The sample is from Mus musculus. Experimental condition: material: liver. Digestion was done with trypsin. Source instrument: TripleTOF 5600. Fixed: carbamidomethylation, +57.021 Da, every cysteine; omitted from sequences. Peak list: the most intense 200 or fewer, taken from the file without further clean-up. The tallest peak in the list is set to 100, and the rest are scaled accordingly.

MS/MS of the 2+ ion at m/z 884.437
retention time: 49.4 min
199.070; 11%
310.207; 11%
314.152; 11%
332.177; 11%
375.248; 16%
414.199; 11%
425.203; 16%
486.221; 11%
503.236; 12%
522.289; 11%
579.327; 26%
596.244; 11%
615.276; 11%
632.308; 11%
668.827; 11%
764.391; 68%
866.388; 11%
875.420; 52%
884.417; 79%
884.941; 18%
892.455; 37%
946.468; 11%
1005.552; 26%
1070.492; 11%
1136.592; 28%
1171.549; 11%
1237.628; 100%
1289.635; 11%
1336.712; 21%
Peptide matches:
#1 SESQVTMLQGQGFSLR (0.90)
Modified residues: none
Molecular formula: C74H122N22O26S
Calculated monoisotopic mass: 1766.8621 Da
Backbone bonds with an ion: 6 of 15
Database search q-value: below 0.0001
Protein: Cationic amino acid transporter 2 (Slc7a2, P18581)
Organism: Mus musculus
Fragment annotation: y5 579.327, y8 892.455, y9 1005.552, y10 1136.592, y11 1237.628, y12 1336.712, b2-H2O 199.070, b11-H2O 1171.549